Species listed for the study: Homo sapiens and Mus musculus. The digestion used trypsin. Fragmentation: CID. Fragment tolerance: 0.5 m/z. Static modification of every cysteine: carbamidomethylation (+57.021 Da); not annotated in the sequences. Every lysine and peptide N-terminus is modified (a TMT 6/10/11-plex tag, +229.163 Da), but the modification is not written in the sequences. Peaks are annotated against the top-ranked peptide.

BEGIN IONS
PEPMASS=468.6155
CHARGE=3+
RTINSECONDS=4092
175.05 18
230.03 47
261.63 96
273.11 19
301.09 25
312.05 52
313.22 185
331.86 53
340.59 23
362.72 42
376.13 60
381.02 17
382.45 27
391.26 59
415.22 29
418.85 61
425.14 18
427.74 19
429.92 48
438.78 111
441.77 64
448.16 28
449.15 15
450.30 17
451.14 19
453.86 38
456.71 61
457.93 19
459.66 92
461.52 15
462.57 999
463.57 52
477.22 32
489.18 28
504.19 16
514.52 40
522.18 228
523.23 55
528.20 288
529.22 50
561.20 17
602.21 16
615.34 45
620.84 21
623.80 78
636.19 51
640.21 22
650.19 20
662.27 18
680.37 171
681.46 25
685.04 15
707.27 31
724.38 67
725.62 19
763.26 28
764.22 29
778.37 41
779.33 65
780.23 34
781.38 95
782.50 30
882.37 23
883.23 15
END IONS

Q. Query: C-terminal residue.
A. Arginine, i.e. R.

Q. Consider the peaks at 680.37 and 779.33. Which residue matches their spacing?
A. The gap comes to 98.96. The residue that fits is valine (V), residue mass 99.07.

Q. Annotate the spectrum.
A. 462.57 [prec-H2O+++] | 528.20 [b3] | 522.18 [y4] | 313.22 [b4++] | 680.37 [y6] | 438.78 [y8++] | 261.63 [y4++] | 781.38 [b6] | 724.38 [b5] | 779.33 [y7] | 441.77 [b7++] | 391.26 [b6++] | 523.23 [y4 isotope] | 529.22 [b3 isotope] | 615.34 [b10++] | 780.23 [y7 isotope] | 782.50 [b6 isotope] | 415.22 [b2] | 681.46 [y6 isotope] | 301.09 [b1] | 882.37 [b7] | 340.59 [y6++] | 883.23 [b7 isotope]

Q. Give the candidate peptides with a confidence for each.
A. ANLPVGTPIHR
Probability correct: 99%
Other candidates: none in contention

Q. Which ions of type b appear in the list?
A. b1, b2, b3, b4, b5, b6, b7 and b10.